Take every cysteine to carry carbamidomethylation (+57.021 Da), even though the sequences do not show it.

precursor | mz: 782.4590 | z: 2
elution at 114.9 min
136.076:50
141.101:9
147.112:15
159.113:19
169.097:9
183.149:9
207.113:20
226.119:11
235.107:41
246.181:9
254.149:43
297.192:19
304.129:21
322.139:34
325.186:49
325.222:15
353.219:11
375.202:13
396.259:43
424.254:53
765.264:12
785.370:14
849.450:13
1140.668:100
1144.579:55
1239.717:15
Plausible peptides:
1. APGVVPIVVSNPTVSK (prob. 90%)
Elemental formula: C71H122N18O21 | Calculated mass: 1562.9032 Da | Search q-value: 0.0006 | Precursor neutral mass: 1562.903 Da | Order taken from the database: A1-P2, P6-S15
Peak labels: y1 = 147.112, y11 = 1140.668, y12 = 1239.717, b2 = 169.097, b3 = 226.119, b4 = 325.186, b5 = 424.254, a2 = 141.101, a4 = 297.192, a5 = 396.259, int. PGV = 254.149, int. PGVV = 353.219

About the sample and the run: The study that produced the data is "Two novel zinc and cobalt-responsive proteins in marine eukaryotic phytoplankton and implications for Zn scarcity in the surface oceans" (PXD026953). Experimental condition: organism: Thalassiosira pseudonana; strain: CCMP1335; material: whole cells; treatment: zinc added (no cobalt); time: log phase; medium: EDTA-buffered trace metal seawater medium. The proteins were cleaved with trypsin. Spectra from Q Exactive.